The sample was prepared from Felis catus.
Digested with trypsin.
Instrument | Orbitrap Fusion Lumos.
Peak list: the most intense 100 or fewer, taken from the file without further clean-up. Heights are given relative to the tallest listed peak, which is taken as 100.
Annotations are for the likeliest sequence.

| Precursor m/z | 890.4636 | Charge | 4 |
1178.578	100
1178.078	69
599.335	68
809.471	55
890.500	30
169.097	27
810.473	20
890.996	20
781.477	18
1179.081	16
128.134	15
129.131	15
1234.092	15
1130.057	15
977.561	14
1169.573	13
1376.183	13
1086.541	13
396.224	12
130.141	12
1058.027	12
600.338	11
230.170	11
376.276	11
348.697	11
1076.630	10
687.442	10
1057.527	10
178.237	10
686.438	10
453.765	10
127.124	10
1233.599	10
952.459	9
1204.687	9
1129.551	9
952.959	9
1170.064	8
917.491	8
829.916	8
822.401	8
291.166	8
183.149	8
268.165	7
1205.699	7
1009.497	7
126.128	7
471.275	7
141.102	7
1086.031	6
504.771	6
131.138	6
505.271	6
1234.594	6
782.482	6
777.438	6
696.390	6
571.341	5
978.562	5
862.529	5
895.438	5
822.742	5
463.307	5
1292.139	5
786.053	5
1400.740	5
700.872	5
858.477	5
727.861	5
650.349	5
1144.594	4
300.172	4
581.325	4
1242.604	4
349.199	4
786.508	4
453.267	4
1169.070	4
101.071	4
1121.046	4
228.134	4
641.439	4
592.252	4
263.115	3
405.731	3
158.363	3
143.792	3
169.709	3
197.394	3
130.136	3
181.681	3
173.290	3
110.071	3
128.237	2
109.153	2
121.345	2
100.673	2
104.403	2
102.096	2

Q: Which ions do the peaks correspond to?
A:
y1: 376.276
y2: 463.307
y6: 917.491
y9++: 650.349
y10: 1400.740
y10++: 700.872
y12++: 829.916
y13++: 895.438
y14++: 952.459
y16++: 1057.527
y17++: 1086.031
y18++: 1129.551
y19++: 1178.078
b3: 471.275
b4: 599.335
b5: 696.390
b6: 809.471
b8: 977.561
b9: 1076.630
b10: 1204.687
y18-NH3++: 1121.046
y19-H2O++: 1169.070
y19-NH3++: 1169.573
y20-NH3++: 1233.599
b3-H2O: 453.267
b4-H2O: 581.325
a4: 571.341
a6: 781.477
int(PA-CO): 141.102
int(PA): 169.097
int(VQ): 228.134
int(PAV): 268.165
int(PAVQ): 396.224
immonium Q: 101.071
cleaved tag: 230.170
reporter: 126.128
reporter: 127.124
reporter: 128.134
reporter: 129.131
reporter: 130.136
reporter: 130.141
reporter: 131.138
b4 isotope: 600.338
a6 isotope: 782.482
b6 isotope: 810.473
y14++ isotope: 952.959
b8 isotope: 978.562
y16++ isotope: 1058.027
y17++ isotope: 1086.541
y18++ isotope: 1130.057
y19-NH3++ isotope: 1170.064
y19++ isotope: 1178.578
y19++ 2nd isotope: 1179.081
b10 isotope: 1205.699
y20-NH3++ isotope: 1234.092
y20-NH3++ 2nd isotope: 1234.594

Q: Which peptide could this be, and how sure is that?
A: (tmt)-GPSQPLPAVQPSGPINMEETRPEGSYFSK(tmt) - 99%

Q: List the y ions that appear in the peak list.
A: y1, y2, y6, y9, y10, y12, y13, y14, y16, y17, y18 and y19.

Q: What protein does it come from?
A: A-kinase anchor protein 2 C-terminal domain-containing protein (PALM2AKAP2, A0ABI7WIE6), residues 1114 to 1142.

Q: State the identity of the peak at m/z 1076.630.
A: It is b9 at m/z 1076.630: the first 9 residues (GPSQPLPAV), charge 1+.